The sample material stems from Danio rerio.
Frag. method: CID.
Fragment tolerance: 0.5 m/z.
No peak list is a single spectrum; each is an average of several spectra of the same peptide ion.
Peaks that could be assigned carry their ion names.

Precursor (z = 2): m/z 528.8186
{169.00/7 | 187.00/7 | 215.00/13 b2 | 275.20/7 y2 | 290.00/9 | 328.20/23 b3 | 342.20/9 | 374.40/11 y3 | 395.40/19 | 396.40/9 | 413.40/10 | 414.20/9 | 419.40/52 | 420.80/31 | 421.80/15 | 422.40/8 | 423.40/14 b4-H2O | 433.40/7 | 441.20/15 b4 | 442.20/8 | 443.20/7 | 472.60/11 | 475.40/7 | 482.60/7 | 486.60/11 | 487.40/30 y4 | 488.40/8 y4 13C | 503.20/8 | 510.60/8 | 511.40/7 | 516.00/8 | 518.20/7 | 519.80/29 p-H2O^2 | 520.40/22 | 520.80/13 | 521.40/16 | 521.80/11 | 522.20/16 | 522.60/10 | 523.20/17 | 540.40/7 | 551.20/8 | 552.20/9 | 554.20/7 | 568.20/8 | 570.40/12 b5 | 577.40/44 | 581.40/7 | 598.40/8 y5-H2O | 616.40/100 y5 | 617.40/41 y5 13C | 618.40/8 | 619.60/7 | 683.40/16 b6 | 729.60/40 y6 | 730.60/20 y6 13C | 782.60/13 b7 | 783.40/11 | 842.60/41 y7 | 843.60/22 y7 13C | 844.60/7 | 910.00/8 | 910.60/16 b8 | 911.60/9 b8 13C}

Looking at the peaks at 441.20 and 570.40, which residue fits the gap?
The gap equals 129.20 and corresponds to glutamate (E), which has a residue mass of 129.04.

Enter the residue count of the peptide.
Peptide length = 9 residues.

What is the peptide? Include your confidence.
VDLLELVQK
Reliability: firm

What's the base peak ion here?
The peak at m/z 616.40 belongs to y5, i.e. the last 5 residues (ELVQK), charge 1+.

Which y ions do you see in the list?
y2, y3, y4, y5, y6 and y7.